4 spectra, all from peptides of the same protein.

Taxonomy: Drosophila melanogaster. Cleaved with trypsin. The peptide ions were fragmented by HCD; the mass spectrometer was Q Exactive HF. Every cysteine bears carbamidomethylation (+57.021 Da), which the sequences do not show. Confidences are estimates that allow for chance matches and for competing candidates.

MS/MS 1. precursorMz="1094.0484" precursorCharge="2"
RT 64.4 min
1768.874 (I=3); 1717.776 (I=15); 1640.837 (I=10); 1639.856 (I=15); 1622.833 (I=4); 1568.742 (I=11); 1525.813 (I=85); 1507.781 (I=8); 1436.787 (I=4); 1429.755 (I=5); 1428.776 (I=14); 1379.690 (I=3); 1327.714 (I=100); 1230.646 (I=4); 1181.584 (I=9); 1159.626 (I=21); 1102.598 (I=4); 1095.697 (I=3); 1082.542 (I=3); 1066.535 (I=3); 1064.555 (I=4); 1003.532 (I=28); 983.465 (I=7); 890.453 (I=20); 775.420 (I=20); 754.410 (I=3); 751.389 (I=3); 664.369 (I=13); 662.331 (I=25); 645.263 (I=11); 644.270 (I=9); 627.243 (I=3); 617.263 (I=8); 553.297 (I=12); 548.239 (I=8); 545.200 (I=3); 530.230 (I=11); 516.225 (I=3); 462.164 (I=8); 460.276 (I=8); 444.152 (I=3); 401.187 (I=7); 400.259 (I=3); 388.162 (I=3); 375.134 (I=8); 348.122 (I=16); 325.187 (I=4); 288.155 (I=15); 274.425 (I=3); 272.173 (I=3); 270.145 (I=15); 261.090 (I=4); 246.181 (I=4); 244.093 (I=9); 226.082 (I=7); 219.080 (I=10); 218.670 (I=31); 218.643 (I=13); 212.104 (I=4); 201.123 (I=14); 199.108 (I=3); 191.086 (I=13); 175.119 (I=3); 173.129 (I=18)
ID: TVSMENPTPAGVIDISDDVVK (confidence 0.99)
Identified fragments: [(246.181, "y2"), (460.276, "y4"), (662.331, "y6"), (775.420, "y7"), (890.453, "y8"), (1003.532, "y9"), (1102.598, "y10"), (1159.626, "y11"), (1230.646, "y12"), (1327.714, "y13"), (664.369, "y13++"), (1428.776, "y14"), (1525.813, "y15"), (1639.856, "y16"), (1768.874, "y17"), (201.123, "b2"), (288.155, "b3"), (548.239, "b5"), (1507.781, "y15-H2O"), (754.410, "y15-H2O++"), (1622.833, "y16-NH3"), (270.145, "b3-H2O"), (401.187, "b4-H2O"), (530.230, "b5-H2O"), (644.270, "b6-H2O"), (645.263, "b6-NH3"), (173.129, "a2"), (191.086, "int SM-CO"), (199.108, "int PT"), (212.104, "int NP"), (219.080, "int SM"), (226.082, "int EN-H2O"), (244.093, "int EN"), (261.090, "int ME"), (325.187, "int PAGV"), (348.122, "int SME"), (375.134, "int MEN"), (462.164, "int SMEN"), (553.297, "int PAGVID")]

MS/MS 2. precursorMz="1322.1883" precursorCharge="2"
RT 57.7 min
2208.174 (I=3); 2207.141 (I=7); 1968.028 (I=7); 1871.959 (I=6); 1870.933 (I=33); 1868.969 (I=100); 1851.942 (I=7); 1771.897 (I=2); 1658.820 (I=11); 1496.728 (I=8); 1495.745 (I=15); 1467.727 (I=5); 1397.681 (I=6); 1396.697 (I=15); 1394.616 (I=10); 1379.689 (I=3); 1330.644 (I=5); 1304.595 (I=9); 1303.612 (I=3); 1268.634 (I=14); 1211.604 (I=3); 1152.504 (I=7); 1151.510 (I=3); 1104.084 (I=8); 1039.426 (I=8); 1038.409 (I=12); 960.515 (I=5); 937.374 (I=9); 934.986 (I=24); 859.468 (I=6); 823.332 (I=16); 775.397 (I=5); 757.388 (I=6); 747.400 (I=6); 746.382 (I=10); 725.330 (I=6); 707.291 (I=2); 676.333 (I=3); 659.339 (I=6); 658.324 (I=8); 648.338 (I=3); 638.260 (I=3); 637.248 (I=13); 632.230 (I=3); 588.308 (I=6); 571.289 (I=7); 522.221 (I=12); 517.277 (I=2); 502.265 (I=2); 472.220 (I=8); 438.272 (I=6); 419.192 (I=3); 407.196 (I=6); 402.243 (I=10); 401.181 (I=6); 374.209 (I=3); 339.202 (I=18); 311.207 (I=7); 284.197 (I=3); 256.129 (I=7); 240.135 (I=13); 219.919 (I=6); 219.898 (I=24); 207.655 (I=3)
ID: VSSYPAAVPIYVQGGGHTISAADVQR (confidence 0.90)
Identified fragments: [(402.243, "y3"), (517.277, "y4"), (588.308, "y5"), (659.339, "y6"), (746.382, "y7"), (859.468, "y8"), (960.515, "y9"), (1211.604, "y12"), (1268.634, "y13"), (1396.697, "y14"), (1495.745, "y15"), (1658.820, "y16"), (1771.897, "y17"), (1868.969, "y18"), (934.986, "y18++"), (1968.028, "y19"), (2207.141, "y22"), (1104.084, "y22++"), (676.333, "b7"), (775.397, "b8"), (571.289, "y5-NH3"), (1379.689, "y14-NH3"), (1851.942, "y18-NH3"), (256.129, "b3-H2O"), (419.192, "b4-H2O"), (658.324, "b7-H2O"), (757.388, "b8-H2O"), (648.338, "a7"), (747.400, "a8"), (240.135, "int PAA"), (339.202, "int PAAV"), (374.209, "int PIY")]

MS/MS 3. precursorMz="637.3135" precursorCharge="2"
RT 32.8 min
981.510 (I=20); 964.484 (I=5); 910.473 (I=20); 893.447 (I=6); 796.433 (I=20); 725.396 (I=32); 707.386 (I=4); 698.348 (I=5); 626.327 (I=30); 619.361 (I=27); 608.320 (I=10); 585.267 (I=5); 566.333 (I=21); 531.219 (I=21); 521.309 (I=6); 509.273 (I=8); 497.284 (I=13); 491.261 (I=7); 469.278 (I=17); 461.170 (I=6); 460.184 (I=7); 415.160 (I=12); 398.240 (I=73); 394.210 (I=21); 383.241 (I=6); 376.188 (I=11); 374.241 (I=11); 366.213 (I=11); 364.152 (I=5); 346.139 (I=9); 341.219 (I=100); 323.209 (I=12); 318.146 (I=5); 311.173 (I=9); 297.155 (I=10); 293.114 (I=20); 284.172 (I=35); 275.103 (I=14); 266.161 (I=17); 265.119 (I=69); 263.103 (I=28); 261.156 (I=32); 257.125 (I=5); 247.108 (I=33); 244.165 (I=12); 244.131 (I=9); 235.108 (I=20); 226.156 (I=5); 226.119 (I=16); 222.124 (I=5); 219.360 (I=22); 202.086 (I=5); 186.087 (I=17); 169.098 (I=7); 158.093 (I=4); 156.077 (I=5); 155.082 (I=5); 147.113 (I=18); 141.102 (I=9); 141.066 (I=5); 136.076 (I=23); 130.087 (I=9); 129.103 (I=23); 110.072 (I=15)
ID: EYANAVENVHK (confidence 0.99)
Identified fragments: [(147.113, "y1"), (284.172, "y2"), (383.241, "y3"), (497.284, "y4"), (626.327, "y5"), (725.396, "y6"), (796.433, "y7"), (910.473, "y8"), (981.510, "y9"), (491.261, "y9++"), (293.114, "b2"), (364.152, "b3"), (129.103, "y1-H2O"), (130.087, "y1-NH3"), (266.161, "y2-H2O"), (366.213, "y3-NH3"), (608.320, "y5-H2O"), (707.386, "y6-H2O"), (893.447, "y8-NH3"), (964.484, "y9-NH3"), (275.103, "b2-H2O"), (346.139, "b3-H2O"), (460.184, "b4-H2O"), (461.170, "b4-NH3"), (531.219, "b5-H2O"), (265.119, "a2"), (158.093, "int AN-CO"), (186.087, "int AN"), (235.108, "int YA"), (257.125, "int ANA"), (110.072, "Imm-H"), (136.076, "Imm-Y")]

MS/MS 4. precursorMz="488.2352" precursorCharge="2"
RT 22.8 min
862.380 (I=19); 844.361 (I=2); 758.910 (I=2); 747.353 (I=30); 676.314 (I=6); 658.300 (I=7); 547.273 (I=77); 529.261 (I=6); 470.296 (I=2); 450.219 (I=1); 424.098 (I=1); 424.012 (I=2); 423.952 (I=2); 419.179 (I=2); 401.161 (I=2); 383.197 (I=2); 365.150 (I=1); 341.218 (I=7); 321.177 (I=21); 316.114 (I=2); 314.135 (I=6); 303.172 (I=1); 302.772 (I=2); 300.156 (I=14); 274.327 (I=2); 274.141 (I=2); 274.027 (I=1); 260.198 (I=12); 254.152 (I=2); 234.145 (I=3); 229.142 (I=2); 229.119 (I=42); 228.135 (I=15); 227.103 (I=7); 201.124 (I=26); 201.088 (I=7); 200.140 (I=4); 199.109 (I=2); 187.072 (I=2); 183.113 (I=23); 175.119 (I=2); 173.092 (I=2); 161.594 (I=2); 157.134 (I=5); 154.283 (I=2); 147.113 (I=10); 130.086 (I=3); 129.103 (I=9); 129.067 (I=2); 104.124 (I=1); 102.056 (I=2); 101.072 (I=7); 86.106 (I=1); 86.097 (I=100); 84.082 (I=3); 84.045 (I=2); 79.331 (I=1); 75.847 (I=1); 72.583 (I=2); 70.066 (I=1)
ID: LDAEPESSK (confidence 0.99)
Identified fragments: [(147.113, "y1"), (234.145, "y2"), (321.177, "y3"), (450.219, "y4"), (547.273, "y5"), (274.141, "y5++"), (676.314, "y6"), (747.353, "y7"), (862.380, "y8"), (229.119, "b2"), (300.156, "b3"), (129.103, "y1-H2O"), (130.086, "y1-NH3"), (529.261, "y5-H2O"), (658.300, "y6-H2O"), (201.124, "a2"), (173.092, "int AE-CO"), (187.072, "int DA"), (199.109, "int EP-CO"), (201.088, "int AE"), (227.103, "int EP"), (314.135, "int PES"), (316.114, "int DAE"), (70.066, "Imm-P"), (84.045, "Imm-E-H2O"), (84.082, "Imm-K-NH3"), (86.097, "Imm-L/I"), (102.056, "Imm-E")]

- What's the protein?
  D.melanogaster coding region cloned by GAL4 enhancer trap line (Chchd3, Q24269).

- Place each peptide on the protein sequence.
  TVSMENPTPAGVIDISDDVVK (13-33), VSSYPAAVPIYVQGGGHTISAADVQR (80-105), EYANAVENVHK (139-149), LDAEPESSK (203-211).

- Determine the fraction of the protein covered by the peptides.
  67 of 223 residues covered (30%).